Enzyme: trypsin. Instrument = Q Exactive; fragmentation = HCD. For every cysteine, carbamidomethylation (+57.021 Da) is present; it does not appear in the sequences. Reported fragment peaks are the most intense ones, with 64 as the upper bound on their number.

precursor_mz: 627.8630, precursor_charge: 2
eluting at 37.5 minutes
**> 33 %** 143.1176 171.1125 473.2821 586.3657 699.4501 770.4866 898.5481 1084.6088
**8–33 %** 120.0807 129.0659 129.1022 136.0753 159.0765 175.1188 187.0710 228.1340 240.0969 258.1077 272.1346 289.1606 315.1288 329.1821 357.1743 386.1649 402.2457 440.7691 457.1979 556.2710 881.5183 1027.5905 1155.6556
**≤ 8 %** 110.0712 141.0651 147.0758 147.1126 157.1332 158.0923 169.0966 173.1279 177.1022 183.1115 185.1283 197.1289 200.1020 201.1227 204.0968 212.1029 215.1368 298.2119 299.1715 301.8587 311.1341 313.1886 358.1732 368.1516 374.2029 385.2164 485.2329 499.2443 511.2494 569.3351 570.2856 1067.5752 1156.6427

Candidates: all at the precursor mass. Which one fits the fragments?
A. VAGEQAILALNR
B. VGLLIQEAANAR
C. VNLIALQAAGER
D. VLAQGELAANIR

Select A (VAGEQAILALNR). Matched b and y fragment ions: 16 for A, 2 for B, 2 for C and 4 for D.

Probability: 0.99
Assigned peaks:
175.1188	y1
289.1606	y2
402.2457	y3
473.2821	y4
586.3657	y5
699.4501	y6
770.4866	y7
898.5481	y8
1027.5905	y9
1084.6088	y10
1155.6556	y11
171.1125	b2
228.1340	b3
357.1743	b4
485.2329	b5
556.2710	b6
158.0923	y1-NH3
272.1346	y2-NH3
385.2164	y3-NH3
569.3351	y5-NH3
881.5183	y8-NH3
1067.5752	y10-NH3
143.1176	a2
329.1821	a4
129.0659	internal AG
157.1332	internal AI-CO
159.0765	internal GE-CO
185.1283	internal AI
187.0710	internal GE
200.1020	internal QA
240.0969	internal EQ-H2O
258.1077	internal EQ
298.2119	internal AIL
299.1715	internal ALN
313.1886	internal QAI
315.1288	internal GEQ
386.1649	internal AGEQ